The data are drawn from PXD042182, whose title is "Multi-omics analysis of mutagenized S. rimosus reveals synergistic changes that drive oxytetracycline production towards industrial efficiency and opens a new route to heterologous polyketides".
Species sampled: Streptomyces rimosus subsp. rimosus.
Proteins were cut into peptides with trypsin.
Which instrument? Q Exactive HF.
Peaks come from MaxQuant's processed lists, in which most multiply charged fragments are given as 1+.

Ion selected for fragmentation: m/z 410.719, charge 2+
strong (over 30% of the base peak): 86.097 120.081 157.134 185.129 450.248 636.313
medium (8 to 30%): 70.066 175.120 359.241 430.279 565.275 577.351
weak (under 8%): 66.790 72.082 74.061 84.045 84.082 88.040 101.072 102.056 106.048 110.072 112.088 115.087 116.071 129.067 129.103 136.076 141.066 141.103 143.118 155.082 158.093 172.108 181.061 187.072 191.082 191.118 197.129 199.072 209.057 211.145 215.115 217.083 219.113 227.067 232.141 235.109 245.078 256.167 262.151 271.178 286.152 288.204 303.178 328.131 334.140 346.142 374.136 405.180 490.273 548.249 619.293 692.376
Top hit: ALADFAGR (0.99)
Chemical formula: C36H57N11O11 | Monoisotopic mass: 819.4239 Da | Backbone bonds with an ion: 6 of 7 | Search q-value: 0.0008 | Protein match: cAMP receptor protein (crp5, A0ABY3Z127) | Residues: 194-201 | Species: Streptomyces rimosus | Observed mass: 819.423 Da | Order not fixed by the main ion series: A1-L2
Identified fragments:
- y1, 175.120
- y2, 232.141
- y3, 303.178
- y4, 450.248
- y5, 565.275
- y6, 636.313
- b2, 185.129
- b3, 256.167
- y1-17, 158.093
- y2-17, 215.115
- y3-17, 286.152
- y5-17, 548.249
- a2, 157.134
- int(AG-28), 101.072
- int(AG), 129.067
- int(AD), 187.072
- int(FA-28), 191.118
- int(FA), 219.113
- int(ADF), 334.140
- int(ADFA), 405.180
- immonium L/I, 86.097
- immonium D, 88.040
- immonium R-17, 112.088
- immonium F, 120.081